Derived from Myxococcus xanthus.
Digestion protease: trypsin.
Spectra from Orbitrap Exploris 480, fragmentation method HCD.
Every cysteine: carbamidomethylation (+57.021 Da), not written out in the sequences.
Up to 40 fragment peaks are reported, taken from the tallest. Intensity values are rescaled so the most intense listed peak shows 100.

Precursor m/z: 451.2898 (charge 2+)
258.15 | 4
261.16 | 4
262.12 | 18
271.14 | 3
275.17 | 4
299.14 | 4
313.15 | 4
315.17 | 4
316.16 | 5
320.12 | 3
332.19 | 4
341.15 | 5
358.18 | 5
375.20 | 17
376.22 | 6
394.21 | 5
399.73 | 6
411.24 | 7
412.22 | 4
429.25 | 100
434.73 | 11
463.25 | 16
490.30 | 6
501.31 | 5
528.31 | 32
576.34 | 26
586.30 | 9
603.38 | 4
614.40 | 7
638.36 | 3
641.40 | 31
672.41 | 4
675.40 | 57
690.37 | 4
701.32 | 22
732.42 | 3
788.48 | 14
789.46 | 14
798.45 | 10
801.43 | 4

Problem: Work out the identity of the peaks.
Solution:
275.17 y2 +QK
376.22 y3 +T
463.25 y4 +S
576.34 y5 +L
675.40 y6 +V
788.48 y7 +L
258.15 y2-NH3

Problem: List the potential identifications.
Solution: LLVLSTQK
Match confidence: high, 99%
Apparently also in the isolation window: NFLVPQGK (2+, m/z 451.76): b2 262.12, y3 332.19, b3 375.20, y4 429.25, y5 528.31, y6 641.40